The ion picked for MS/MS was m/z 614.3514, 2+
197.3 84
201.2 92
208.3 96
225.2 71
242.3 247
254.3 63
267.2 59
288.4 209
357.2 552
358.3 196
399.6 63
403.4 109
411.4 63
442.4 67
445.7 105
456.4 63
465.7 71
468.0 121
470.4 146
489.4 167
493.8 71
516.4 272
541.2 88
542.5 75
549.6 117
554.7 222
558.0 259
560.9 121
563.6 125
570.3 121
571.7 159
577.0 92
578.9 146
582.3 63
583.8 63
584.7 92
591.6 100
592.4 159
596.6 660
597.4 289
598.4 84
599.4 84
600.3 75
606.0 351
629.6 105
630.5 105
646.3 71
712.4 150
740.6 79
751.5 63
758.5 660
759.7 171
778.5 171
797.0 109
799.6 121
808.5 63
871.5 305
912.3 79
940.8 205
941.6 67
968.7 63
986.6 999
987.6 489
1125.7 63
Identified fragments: 288.4 = y2 +LR; 403.4 = y3 +D; 516.4 = y4 +I; 629.6 = y5 +I; 758.5 = y6 +E; 871.5 = y7 +I; 986.6 = y8 +D; 493.8 = y8++; 558.0 = y9++ +Q; 242.3 = b2 +IQ; 357.2 = b3 +D; 470.4 = b4 +I; 599.4 = b5 +E; 712.4 = b6 +I; 940.8 = b8 +ID; 740.6 = y6-H2O; 968.7 = y8-H2O; 225.2 = b2-NH3; 582.3 = b5-NH3; 808.5 = b7-NH3; 442.4 = a4; 759.7 = y6 13C; 941.6 = b8 13C; 987.6 = y8 13C
Peptide: IQDIEIIDLR (confidence 70%) / IQDIEIIDIR (confidence 30%)
Measured neutral mass: 1226.688 Da

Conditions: The study's record names Bathymodiolus thermophilus and Bathymodiolus azoricus. Experimental condition: material: gill tissue. Protease: trypsin. Expect fragment mass errors of up to 0.5 m/z.